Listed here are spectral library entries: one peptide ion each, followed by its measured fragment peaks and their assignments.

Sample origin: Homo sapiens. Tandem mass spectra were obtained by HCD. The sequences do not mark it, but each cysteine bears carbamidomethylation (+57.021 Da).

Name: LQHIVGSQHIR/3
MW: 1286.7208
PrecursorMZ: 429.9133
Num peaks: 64
110.071 100 immonium H
110.078 5
111.462 4
111.469 4
129.066 7
129.102 20
131.118 25
138.066 6
149.044 14
158.092 4 y(1)-NH3
167.056 4
175.119 51 y(1)
178.133 7
185.165 20 int(IV-CO)
197.128 22
199.181 8
208.097 7
208.953 29
210.951 15
213.135 10 y(3)^2
213.157 4 int(IV)
220.119 6
221.103 18
223.155 80 int(HI-CO)
225.123 21 b(2)-NH3
227.176 5
242.149 15 b(2)
248.114 16
249.098 45
251.149 51 int(HI)
268.651 5 y(4)-NH3^2
288.203 34 y(2)
294.149 4
332.207 8
338.182 4
341.018 19
349.193 14 y(6)^2
349.865 5
359.027 72
361.025 7
361.196 7 b(3)-H2O
362.183 21 b(3)-NH3
368.682 6
379.208 25 b(3)
386.882 6
398.726 7 y(7)^2
410.179 5 int(GSQH)
425.260 37 y(3)
462.245 8
490.240 23
524.302 5
536.294 5 y(4)-NH3
553.319 14 y(4)
574.329 6 b(5)-NH3
603.326 6
604.320 7
622.331 6
632.336 24
640.353 15 y(5)
680.355 6 y(6)-NH3
689.323 7
697.373 66 y(6)
796.440 93 y(7)
909.522 17 y(8)
Est. probability: 0.99

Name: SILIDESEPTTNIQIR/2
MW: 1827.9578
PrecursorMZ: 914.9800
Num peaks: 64
151.050 11
173.129 12 a(2)
175.119 10 y(1)
181.061 4
199.181 6 int(IL-CO)
201.124 29 b(2)
227.176 2 int(IL)
229.119 2 int(ID)
231.098 5
235.107 4
244.094 5
245.077 4 int(DE)
247.108 4
257.093 24
259.109 4
269.186 2
275.104 4
277.119 5
287.103 6
288.204 6 y(2)
314.208 35 b(3)
342.205 7 int(LID)
358.160 5 int(IDE)
375.235 10
399.188 3
416.264 9 y(3)
427.182 4
427.292 4 b(4)
445.196 3 int(IDES)
447.259 2
504.276 8
512.272 5
529.346 4 y(4)
540.269 2
558.276 4
617.364 6
631.333 7
643.387 5 y(5)
744.435 5 y(6)
764.433 10
845.483 4 y(7)
892.486 7
924.516 2 y(8)-H2O
925.529 3
942.537 100 y(8)
963.517 5
1038.035 4
1071.585 16 y(9)
1077.569 4
1158.612 25 y(10)
1164.591 2
1245.638 2
1261.656 30
1269.635 2 y(11)-H2O
1287.653 12 y(11)
1288.676 5
1376.687 5
1377.676 6
1402.679 29 y(12)
1404.707 4
1487.720 2
1504.735 2
1505.727 6
1515.774 8 y(13)
Est. probability: 0.90

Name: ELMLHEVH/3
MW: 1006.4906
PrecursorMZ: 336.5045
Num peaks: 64
110.072 11 immonium H
115.076 12
120.081 2
123.081 10
125.060 2
129.066 5
129.103 2
141.066 5
143.070 2
143.118 8
147.113 2
155.107 2
156.077 20 y(1)
157.084 2
157.134 2
169.086 7
169.134 2
171.113 2
172.115 3
173.129 9
185.130 2
187.108 2
197.129 86
201.125 2
215.140 2 a(2)
217.137 30 int(LM-CO)
225.124 8 b(2)-H2O
239.795 6
245.133 12 int(LM)
251.127 3
251.151 6 int(LH)
255.146 12 y(2)
255.796 3 y(6)^3
260.198 2
261.127 46 y(4)^2
267.109 6 int(HE)
293.491 7 y(7)^3
300.152 2
301.165 2
314.501 15
317.669 66 y(5)^2
318.051 2
319.114 2
322.664 2
348.165 2
350.678 2
356.164 2 b(3)-H2O
359.241 2
365.672 3
366.178 16 y(3)-H2O
374.183 2 y(6)-H2O^2
382.191 3 int(MLH)
383.190 100 y(6)^2
389.221 2
439.732 7 y(7)^2
472.289 14
479.262 3 int(LHEV)
487.325 7
502.325 11
511.237 2 int(MLHE)
521.247 45 y(4)
558.365 16
634.329 13 y(5)
945.078 2
Est. probability: 0.99